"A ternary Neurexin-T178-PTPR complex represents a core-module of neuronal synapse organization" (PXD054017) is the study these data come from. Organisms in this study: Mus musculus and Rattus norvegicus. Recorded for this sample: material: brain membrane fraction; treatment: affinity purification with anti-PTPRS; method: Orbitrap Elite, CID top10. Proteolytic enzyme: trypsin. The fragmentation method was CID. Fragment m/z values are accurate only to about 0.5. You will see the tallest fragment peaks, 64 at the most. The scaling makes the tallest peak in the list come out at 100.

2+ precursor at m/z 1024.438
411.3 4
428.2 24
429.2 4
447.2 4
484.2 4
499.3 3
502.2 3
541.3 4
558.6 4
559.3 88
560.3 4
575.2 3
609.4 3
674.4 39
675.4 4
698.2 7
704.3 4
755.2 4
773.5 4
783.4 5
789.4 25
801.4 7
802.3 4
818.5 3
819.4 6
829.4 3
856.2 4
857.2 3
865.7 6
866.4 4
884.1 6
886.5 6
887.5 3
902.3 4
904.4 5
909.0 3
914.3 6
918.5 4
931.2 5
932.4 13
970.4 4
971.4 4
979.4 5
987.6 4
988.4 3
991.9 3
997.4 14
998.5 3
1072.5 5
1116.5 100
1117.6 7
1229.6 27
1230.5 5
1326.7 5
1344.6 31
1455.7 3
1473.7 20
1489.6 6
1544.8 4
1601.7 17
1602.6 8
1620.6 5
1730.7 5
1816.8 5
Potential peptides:
1) WMQ[Deamidated]GAEDLTPEDDMPVGR (very high)
PTMs: deamidation on Q3 | Elemental formula: C86H130N22O32S2 | Calculated mass: 2046.8663 Da | Share of listed intensity explained: 77% | Backbone bonds with an ion: 13 of 17 | Residues the ladder does not order: W1-M2, T9-P10, P15-V16, G17-R18
Explained peaks: y10+ 1116.5 | y5+ 559.3 | y6+ 674.4 | y12+ 1344.6 | y11+ 1229.6 | y7+ 789.4 | y4+ 428.2 | y13+ 1473.7 | y15+ 1601.7 | y9-H2O+ 997.4 | b8+ 932.4 | y10+ M+1 1117.6 | b7+ 819.4 | b13+ 1489.6 | b8-H2O+ 914.3 | y16+ 1730.7 | y11+ M+1 1230.5 | a8+ 904.4 | b16+ 1816.8 | b14+ 1620.6 | y12-H2O+ 1326.7 | y5+ M+1 560.3 | y5-H2O+ 541.3 | b3+ 447.2 | y8+ 918.5 | y14+ 1544.8 | b6+ 704.3 | y6+ M+1 675.4 | y4-NH3+ 411.3 | y13-H2O+ 1455.7 | b5+ 575.2